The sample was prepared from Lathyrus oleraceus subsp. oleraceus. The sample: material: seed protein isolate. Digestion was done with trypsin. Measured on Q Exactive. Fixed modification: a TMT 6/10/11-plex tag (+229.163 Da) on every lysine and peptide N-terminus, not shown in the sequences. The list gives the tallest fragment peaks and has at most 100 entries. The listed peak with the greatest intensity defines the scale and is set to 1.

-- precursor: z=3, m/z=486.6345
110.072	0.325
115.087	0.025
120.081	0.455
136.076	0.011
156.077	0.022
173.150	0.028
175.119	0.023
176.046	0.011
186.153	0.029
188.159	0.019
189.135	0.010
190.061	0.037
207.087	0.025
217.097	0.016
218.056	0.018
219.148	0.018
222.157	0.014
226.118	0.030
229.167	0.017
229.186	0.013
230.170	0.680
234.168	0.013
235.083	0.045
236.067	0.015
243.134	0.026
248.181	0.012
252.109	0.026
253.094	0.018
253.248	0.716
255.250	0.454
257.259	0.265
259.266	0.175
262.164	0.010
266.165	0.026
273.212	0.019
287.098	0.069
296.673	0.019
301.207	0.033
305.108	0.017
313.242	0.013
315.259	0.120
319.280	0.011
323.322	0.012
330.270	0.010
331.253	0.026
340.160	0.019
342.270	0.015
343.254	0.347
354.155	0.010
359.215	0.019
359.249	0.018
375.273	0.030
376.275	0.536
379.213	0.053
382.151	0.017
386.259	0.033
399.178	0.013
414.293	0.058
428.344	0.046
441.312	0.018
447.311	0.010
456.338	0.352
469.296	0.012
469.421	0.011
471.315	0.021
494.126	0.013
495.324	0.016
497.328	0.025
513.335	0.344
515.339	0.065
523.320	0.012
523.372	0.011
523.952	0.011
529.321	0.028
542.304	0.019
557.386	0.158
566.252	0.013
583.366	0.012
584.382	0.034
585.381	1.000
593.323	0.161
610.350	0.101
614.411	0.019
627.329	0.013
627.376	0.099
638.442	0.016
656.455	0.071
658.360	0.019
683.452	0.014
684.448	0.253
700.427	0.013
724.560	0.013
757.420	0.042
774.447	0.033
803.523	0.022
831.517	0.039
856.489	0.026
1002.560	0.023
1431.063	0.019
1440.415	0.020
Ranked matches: {"LLEVFNHK": "99%"}
Modified residues: only the fixed ones | Chemical formula: C63[13C]8H114N14[15N]2O16 | Precursor mass error: +0.6 ppm | Matched intensity: 62% | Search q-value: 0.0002 | Precursor neutral mass: 1456.882 Da | Order not fixed by the main ion series: none
Identified fragments:
* 376.275 = y1+
* 513.335 = y2+
* 627.376 = y3+
* 774.447 = y4+
* 1002.560 = y6+
* 343.254 = b1+
* 456.338 = b2+
* 585.381 = b3+
* 684.448 = b4+
* 831.517 = b5+
* 359.249 = y1-NH3+
* 495.324 = y2-H2O+
* 610.350 = y3-NH3+
* 757.420 = y4-NH3+
* 379.213 = y4-NH3++
* 856.489 = y5-NH3+
* 315.259 = a1+
* 428.344 = a2+
* 557.386 = a3+
* 656.455 = a4+
* 803.523 = a5+
* 243.134 = int(LE)
* 252.109 = int(NH)
* 399.178 = int(FNH)
* 110.072 = Imm-H
* 120.081 = Imm-F
* 230.170 = cleaved tag